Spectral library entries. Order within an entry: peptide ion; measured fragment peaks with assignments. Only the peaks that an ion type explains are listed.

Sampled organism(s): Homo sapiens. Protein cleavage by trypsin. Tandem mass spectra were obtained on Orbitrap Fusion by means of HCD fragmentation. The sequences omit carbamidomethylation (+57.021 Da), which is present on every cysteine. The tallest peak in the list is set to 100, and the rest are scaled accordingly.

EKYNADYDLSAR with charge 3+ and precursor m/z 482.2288
136.076	100	immonium Y
158.093	14	y1-NH3+
159.076	5	int. SA
175.119	44	y1+
201.124	15	int. LS
229.128	7	y2-NH3+
240.135	19	b2-H2O+
246.156	16	y2+
251.103	13	int. DY-CO
278.114	11	int. YN
279.096	12	int. DY
316.162	11	y3-NH3+
333.188	75	y3+
349.151	7	int. YNA
403.195	9	b3-H2O+
421.208	11	b3+
446.273	93	y4+
517.241	15	b4-H2O+
543.287	8	y5-H2O+
544.275	7	y5-NH3+
561.300	74	y5+
588.281	8	b5-H2O+
703.304	14	b6-H2O+
706.352	6	y6-H2O+
721.323	18	b6+
724.364	32	y6+
839.386	8	y7+
Certainty: almost certain

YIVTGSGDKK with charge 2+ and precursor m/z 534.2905
129.102	20	y1-H2O+
130.086	6	y1-NH3+
136.076	51	immonium Y
147.113	13	y1+
201.123	5	int. VT
249.160	88	a2+
258.144	15	int. VTG
275.207	17	y2+
277.155	39	b2+
591.313	29	y6+
692.359	61	y7+
773.417	10	y8-H2O+
791.427	100	y8+
904.514	7	y9+
Certainty: almost certain

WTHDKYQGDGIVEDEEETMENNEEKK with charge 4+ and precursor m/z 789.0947
129.102	35	y1-H2O+
136.075	23	immonium Y
147.112	18	y1+
159.092	49	immonium W
241.081	16	int. EE-H2O
245.077	17	int. ED
259.092	18	int. EE
275.209	26	y2+
356.108	17	int. EDE-H2O
374.118	15	int. EDE
533.290	14	y4+
540.224	14	b4+
561.762	23	y9++
594.758	18	b10++
595.265	23	b10++ iso1
617.277	17	y10-H2O++
626.278	15	y10++
642.796	15	b11-NH3++
647.331	18	y5+
651.297	65	b11++
700.837	21	b12++
701.336	24	b12++ iso1
761.377	61	y6+
765.355	26	b13++
814.365	18	b6-NH3+
822.877	27	b14++
823.376	35	b14++ iso1
868.352	29	y14-H2O++
872.411	30	y7-H2O+
877.363	34	y14++
878.887	15	b15-NH3++
887.386	39	b15++
890.419	100	y7+
926.897	51	y15++
951.923	16	b16++
959.444	19	b7+
1003.455	15	y8-H2O+
1021.463	76	y8+
1122.504	62	y9+
1153.495	16	y20-NH3++
1188.522	25	b10+
1251.558	43	y10+
1301.610	22	b11+
Certainty: almost certain